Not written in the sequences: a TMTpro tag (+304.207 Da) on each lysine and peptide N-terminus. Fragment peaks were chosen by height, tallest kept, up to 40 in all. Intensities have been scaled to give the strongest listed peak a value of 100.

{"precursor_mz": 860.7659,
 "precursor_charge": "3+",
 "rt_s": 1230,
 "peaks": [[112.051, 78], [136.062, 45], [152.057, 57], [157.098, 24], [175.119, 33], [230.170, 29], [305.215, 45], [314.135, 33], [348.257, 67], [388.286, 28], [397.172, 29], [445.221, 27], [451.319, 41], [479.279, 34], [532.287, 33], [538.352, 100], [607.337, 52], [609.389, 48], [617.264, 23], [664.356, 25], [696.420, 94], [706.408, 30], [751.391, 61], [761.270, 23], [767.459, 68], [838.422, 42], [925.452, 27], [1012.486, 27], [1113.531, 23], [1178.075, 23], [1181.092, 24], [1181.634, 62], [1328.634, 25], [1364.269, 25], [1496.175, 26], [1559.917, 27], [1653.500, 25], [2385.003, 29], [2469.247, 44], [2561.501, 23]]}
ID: SSQGSSSSTQSAPSETASASK (99%)
Formula: C91[13C]14H176N26[15N]4O44; Theoretical neutral mass: 2579.2808 Da; Bonds covered: 15 of 20; Protein match: MYND-type zinc finger-containing chromatin reader ZMYND8 (ZMYND8, Q9ULU4); Species: Homo sapiens; Observed mass: 2579.276 Da; Order not fixed by the main ion series: S1-S2, Q10-S11, P13-T16
Fragment ions: 538.352: y2 | 696.420: y4 | 767.459: y5 | 1181.634: y9 | 751.391: b5 | 607.337: b3 | 609.389: y3 | 305.215: tag ion | 838.422: b6 | 451.319: y1 | 479.279: b2 | 314.135: internal-PSE | 1012.486: b8 | 925.452: b7 | 664.356: b4 | 1328.634: b11 | 1113.531: b9

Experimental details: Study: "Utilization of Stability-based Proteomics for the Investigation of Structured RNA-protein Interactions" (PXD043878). The sample derives from Homo sapiens. The peptides come from proteins digested with trypsin. Spectra were recorded on Orbitrap Exploris 480 using HCD fragmentation.